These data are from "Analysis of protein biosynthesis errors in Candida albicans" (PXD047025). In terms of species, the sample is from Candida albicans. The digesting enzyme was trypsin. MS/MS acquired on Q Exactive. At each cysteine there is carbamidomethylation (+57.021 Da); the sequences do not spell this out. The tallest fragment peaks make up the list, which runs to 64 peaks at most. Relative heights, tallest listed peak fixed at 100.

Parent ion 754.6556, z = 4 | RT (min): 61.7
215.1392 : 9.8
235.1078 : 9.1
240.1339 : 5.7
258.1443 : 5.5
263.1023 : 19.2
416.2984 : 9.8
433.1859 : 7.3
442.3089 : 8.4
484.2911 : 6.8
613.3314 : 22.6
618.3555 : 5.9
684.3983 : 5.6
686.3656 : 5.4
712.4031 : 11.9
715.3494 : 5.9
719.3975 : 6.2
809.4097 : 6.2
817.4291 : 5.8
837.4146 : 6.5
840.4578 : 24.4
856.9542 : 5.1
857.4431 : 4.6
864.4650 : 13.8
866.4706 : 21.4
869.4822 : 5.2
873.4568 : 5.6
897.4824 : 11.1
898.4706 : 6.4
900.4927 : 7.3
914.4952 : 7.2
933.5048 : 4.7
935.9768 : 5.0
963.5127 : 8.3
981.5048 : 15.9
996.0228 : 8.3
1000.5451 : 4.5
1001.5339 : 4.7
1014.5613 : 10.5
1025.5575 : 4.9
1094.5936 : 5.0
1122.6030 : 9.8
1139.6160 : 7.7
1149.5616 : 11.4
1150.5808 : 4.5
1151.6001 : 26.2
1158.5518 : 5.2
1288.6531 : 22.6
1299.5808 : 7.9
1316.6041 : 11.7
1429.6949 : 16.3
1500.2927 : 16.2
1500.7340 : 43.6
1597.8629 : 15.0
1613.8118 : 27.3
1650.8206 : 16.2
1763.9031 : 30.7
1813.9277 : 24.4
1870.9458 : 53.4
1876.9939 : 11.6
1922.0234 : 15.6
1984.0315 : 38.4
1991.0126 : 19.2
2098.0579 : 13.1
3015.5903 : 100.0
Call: LRVDEVQGKNLLTNFHGLDFTSDKLR (0.99)
Molecular formula: C133H215N39O41 | Mass error: -0.2 ppm | Cleavages seen: 17 of 25 | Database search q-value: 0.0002 | Species: Candida albicans | Residues the ladder does not order: L1-D4, T13-F15, S22-D23, K24-R26
Fragment assignments:
  416.2984 y3
  618.3555 y5
  719.3975 y6
  866.4706 y7
  981.5048 y8
  1094.5936 y9
  1151.6001 y10
  1288.6531 y11
  1650.8206 y14
  1763.9031 y15
  1876.9939 y16
  1991.0126 y17
  996.0228 y17++
  484.2911 b4
  613.3314 b5
  712.4031 b6
  840.4578 b7
  897.4824 b8
  1025.5575 b9
  1139.6160 b10
  864.4650 b15++
  1922.0234 b17
  873.4568 y15-H2O++
  1122.6030 b10-NH3
  869.4822 a8
  3015.5903 precursor